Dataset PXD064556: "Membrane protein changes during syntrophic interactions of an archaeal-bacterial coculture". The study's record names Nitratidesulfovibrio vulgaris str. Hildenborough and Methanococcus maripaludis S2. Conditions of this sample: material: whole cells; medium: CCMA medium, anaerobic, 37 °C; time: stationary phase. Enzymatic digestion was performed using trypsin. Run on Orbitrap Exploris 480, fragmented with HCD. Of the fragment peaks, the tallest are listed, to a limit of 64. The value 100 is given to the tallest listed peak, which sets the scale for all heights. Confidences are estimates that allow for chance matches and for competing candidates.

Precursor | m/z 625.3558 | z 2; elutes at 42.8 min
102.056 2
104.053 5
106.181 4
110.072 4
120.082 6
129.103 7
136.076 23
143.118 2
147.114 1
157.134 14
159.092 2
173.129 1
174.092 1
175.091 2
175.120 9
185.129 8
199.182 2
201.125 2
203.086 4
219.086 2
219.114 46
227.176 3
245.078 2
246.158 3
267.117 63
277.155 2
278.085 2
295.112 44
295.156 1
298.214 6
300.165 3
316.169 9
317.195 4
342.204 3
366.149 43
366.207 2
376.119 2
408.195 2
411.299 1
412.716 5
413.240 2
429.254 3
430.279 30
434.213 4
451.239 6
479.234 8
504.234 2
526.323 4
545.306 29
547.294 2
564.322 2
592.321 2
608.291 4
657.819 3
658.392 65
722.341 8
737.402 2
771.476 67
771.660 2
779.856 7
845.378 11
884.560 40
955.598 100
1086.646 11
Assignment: YMALLLDIAAR, probability 99%
Molecular formula: C57H96N14O15S | Intensity explained: 81% | Measured neutral mass: 1248.697 Da
Peak labels: imm. M 104.05; imm. Y 136.08; AL-CO internal 157.13; MA-CO internal 175.09; y1 175.12; AL internal 185.13; LL-CO internal 199.18; MA internal 203.09; LL internal 227.18; y2 246.16; a2 267.12; b2 295.11; ALL internal 298.21; y3-NH3 300.17; MAL internal 316.17; y3 317.20; LLD internal 342.20; b3 366.15; ALLL internal 411.30; LDIA internal 413.24; MALL internal 429.25; y4 430.28; a4 451.24; b4 479.23; y5 545.31; a5 564.32; b5 592.32; y6 658.39; y7 771.48; y8 884.56; y9 955.60; y10 1086.65